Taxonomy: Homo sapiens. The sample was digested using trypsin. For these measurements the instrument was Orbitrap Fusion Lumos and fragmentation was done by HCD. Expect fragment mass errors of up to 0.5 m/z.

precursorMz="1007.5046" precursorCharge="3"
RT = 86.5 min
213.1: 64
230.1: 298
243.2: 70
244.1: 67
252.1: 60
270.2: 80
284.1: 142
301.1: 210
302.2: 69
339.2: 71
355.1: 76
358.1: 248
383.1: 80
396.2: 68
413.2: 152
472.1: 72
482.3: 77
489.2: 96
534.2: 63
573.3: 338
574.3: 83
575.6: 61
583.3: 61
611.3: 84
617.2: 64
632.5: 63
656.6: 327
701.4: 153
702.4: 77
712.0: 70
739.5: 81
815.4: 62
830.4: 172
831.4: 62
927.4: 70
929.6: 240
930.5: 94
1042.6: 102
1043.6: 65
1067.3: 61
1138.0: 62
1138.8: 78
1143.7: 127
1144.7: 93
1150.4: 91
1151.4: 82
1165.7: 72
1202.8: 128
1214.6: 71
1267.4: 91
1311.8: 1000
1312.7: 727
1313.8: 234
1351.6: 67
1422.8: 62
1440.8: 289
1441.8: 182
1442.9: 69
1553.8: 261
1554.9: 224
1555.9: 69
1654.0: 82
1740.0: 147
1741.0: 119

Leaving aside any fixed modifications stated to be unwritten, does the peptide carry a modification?
No, none to report.

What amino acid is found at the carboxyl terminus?
Lysine, written K.

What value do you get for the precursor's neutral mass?
The m/z less the proton mass (1.00728), all multiplied by 3, is 3019.492 Da.

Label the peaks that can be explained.
y5 (573.3), y6 (701.4), y7 (830.4), y8 (929.6), y9 (1042.6), y10 (1143.7), y11 (1214.6), y12 (1311.8), y12++ (656.6), y13 (1440.8), y14 (1553.8), y16 (1740.0), y17++ (927.4), y22++ (1202.8), b2 (230.1), b3 (301.1), b4 (358.1), b5 (489.2), b6 (617.2), b10 (1067.3), b10++ (534.2), y2-NH3 (243.2), y13-H2O (1422.8), b2-NH3 (213.1), b3-NH3 (284.1), b5-NH3 (472.1), b11-H2O (1150.4), y5 M+1 (574.3), y6 M+1 (702.4), y7 M+1 (831.4), y8 M+1 (930.5), y9 M+1 (1043.6), y10 M+1 (1144.7), y12 M+1 (1312.7), y13 M+1 (1441.8), y14 M+1 (1554.9), y16 M+1 (1741.0)

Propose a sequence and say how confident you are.
NDAGMQECFATLSVLEPATIVEKPESIK
Confidence: very high, 99%

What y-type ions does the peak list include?
y5, y6, y7, y8, y9, y10, y11, y12, y13, y14, y16, y17 and y22.

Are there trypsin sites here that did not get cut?
No missed sites.

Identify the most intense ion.
The peak at m/z 1311.8 is assigned to y12, which represents the last 12 residues (PATIVEKPESIK), charge 1+.

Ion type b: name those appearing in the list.
b2, b3, b4, b5, b6 and b10.